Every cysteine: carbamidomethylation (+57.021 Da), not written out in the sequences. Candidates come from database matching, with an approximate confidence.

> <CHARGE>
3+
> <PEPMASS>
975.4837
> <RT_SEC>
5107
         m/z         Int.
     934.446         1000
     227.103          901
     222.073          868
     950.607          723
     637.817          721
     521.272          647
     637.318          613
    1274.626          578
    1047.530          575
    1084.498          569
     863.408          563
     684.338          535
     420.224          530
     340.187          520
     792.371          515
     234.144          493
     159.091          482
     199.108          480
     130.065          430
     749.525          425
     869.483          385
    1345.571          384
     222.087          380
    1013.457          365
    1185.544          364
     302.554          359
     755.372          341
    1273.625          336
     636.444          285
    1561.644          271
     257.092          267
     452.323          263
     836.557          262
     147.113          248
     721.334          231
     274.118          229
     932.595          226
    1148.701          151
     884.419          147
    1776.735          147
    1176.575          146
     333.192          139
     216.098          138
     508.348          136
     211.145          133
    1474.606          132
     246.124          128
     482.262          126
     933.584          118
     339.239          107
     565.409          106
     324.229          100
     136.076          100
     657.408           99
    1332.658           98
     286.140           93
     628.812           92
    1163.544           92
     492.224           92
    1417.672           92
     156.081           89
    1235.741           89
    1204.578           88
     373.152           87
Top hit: KPLILALSNPTSQSECTAEEAYTWSK
Conf.: 0.99
Molecular formula: C128H202N32O44S; Theoretical neutral mass: 2923.4273 Da; Mass error: +0.7 ppm; Neutral mass: 2923.429 Da; Order taken from the database: K1-L3, P10-T11
Fragment matches: 136.08 (Y immonium); 147.11 (y1); 159.09 (W immonium); 199.11 (int. PT); 211.15 (int. PL); 216.10 (int. SQ); 234.14 (y2); 246.12 (int. WS-CO); 274.12 (int. WS); 286.14 (int. PTS); 324.23 (int. PLI); 339.24 (b3); 420.22 (y3); 452.32 (b4); 508.35 (int. PLILA); 521.27 (y4); 565.41 (b5); 636.44 (b6); 684.34 (y5); 749.53 (b7); 755.37 (y6); 836.56 (b8); 884.42 (y7); 932.60 (b9-H2O); 933.58 (b9-NH3); 950.61 (b9); 1013.46 (y8); 1084.50 (y9); 1148.70 (b11); 1185.54 (y10); 1235.74 (b12); 1345.57 (y11); 1474.61 (y12); 1561.64 (y13); 1776.74 (y15)

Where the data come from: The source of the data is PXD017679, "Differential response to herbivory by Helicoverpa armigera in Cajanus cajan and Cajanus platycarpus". Organism: Cajanus cajan. The protein sample was treated with trypsin for digestion. Run on Q Exactive HF.